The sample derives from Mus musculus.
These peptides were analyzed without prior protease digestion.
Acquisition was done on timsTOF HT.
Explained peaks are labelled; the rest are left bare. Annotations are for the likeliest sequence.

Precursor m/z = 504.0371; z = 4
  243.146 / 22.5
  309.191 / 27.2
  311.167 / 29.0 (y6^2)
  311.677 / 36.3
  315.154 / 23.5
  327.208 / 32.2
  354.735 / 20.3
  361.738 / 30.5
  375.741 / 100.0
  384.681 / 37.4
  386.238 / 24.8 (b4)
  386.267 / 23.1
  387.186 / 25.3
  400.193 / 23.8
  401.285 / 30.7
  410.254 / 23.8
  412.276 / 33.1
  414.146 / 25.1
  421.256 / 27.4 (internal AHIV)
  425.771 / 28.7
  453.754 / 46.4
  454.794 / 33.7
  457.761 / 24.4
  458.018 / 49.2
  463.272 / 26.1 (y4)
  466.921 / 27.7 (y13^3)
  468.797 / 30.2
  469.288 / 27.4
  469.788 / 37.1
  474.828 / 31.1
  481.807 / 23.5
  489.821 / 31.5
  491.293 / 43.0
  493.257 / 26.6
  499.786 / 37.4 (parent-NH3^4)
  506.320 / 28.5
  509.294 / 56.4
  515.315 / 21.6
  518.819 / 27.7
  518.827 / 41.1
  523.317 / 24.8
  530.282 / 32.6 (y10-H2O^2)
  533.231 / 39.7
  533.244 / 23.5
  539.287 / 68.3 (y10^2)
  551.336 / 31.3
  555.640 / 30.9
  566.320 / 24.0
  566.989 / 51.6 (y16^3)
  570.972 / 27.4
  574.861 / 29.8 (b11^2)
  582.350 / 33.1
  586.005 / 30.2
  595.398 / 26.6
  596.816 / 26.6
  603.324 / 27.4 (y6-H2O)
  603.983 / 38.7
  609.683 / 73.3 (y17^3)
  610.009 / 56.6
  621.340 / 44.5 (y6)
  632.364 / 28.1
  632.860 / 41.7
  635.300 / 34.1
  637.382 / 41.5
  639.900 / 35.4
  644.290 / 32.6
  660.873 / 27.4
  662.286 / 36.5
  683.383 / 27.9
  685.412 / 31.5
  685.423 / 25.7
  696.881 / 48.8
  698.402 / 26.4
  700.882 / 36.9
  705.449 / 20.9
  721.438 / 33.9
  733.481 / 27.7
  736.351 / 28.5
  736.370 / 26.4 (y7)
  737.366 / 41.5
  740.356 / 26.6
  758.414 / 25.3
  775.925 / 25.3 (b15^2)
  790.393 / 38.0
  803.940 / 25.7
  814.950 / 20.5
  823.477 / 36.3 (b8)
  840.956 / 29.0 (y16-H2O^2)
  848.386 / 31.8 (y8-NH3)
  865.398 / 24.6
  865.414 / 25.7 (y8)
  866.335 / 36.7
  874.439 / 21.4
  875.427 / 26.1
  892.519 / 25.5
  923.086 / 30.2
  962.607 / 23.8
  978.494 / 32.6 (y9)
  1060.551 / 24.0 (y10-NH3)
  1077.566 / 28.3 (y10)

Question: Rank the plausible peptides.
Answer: SVKAKTAHIVLEDGTKMKG, 99%